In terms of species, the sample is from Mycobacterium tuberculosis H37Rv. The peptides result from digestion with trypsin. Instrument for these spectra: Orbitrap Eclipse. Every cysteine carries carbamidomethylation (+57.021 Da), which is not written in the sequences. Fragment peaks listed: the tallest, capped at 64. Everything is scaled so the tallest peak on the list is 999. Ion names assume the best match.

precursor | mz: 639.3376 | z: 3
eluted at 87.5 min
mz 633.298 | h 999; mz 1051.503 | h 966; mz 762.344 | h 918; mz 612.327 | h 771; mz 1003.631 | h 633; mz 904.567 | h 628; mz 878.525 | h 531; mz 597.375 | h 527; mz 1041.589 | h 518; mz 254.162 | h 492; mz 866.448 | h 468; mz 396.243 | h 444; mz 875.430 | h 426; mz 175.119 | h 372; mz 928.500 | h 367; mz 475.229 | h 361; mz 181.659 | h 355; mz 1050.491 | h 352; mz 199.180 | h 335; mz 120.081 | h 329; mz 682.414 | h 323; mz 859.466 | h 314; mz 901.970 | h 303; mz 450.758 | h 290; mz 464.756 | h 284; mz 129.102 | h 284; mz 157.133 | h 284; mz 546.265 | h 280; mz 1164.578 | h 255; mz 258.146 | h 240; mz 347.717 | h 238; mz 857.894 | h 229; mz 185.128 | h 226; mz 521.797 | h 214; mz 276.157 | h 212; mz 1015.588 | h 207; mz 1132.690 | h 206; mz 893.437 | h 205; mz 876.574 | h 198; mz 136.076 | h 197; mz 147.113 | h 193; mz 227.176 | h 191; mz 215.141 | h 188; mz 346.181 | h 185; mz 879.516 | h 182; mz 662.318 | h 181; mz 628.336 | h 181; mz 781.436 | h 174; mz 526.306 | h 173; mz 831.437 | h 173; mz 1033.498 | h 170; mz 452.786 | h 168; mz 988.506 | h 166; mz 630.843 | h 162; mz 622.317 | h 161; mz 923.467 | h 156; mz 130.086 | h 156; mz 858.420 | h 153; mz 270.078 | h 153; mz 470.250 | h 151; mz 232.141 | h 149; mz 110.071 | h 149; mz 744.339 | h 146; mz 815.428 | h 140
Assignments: Imm-F = 120.081 | a_2 = 157.133 | y_1 = 175.119 | b_2 = 185.128 | y_2 = 232.141 | y_3 = 346.181 | b_9^2+ = 464.756 | y_4 = 475.229 | b_5 = 526.306 | y_5 = 546.265 | y_6 = 633.298 | y_7-H2O = 744.339 | y_7 = 762.344 | b_8 = 781.436 | y_16^2+ = 866.448 | y_8 = 875.430 | y_17-NH3^2+ = 893.437 | y_17^2+ = 901.970 | b_9 = 928.500 | y_9 = 988.506 | b_10 = 1041.589
Candidates, best first:
#1 LAANRPGTFLLESAENGR: 99%
PTMs: none
Formula: C82H134N26O27
Theoretical neutral mass: 1914.9912 Da
Precursor mass error: -0.1 ppm
Bonds covered: 13 of 17
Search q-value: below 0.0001
Protein: Anthranilate synthase component 1 (trpE, P9WFX3)
Protein positions: 44-61
Precursor neutral mass: 1914.991 Da
Order not fixed by the main ion series: A3-R5, P6-T8
Likely interfering peptide: VRDLLPPIVEK, charge 2, m/z 639.89; its peaks: y_1 = 147.113 | y_2 = 276.157 | b_5 = 597.375 | y_6 = 682.414 | b_8 = 904.567 | b_9 = 1003.631